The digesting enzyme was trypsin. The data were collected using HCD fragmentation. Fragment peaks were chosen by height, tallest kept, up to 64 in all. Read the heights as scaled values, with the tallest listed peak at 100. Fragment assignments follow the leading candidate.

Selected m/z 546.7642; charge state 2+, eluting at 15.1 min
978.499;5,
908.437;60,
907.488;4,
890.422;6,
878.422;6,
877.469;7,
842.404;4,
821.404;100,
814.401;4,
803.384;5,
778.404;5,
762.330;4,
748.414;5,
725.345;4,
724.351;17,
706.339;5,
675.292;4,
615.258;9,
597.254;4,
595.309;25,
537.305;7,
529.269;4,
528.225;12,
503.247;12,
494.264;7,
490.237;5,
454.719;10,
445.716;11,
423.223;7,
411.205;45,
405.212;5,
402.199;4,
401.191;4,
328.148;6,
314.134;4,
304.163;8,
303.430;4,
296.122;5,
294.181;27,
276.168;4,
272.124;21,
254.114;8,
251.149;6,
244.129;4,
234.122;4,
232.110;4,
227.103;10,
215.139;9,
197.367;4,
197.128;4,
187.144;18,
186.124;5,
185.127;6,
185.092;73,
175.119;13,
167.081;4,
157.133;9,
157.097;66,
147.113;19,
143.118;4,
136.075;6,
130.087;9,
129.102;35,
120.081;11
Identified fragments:
120.081,F immonium
129.102,y1-H2O
130.087,y1-NH3
147.113,y1
157.097,a2
167.081,b2-H2O
185.092,b2
227.103,internal PE
244.129,a3
254.114,b3-H2O
272.124,b3
276.168,y2-H2O
294.181,y2
296.122,internal SPE-H2O
314.134,internal SPE
328.148,internal PET
402.199,y7-H2O++
405.212,y3-H2O
411.205,y7++
423.223,y3
445.716,y8-H2O++
454.719,y8++
494.264,y4
503.247,y9++
595.309,y5
706.339,y6-H2O
724.351,y6
821.404,y7
890.422,y8-H2O
908.437,y8
Match: SPSPETAEFK (99%)
Formula: C48H73N11O18 | Monoisotopic mass: 1091.5135 Da | Error: +0.3 ppm | Neutral mass: 1091.514 Da | Peptide ends: one end was not made by the enzyme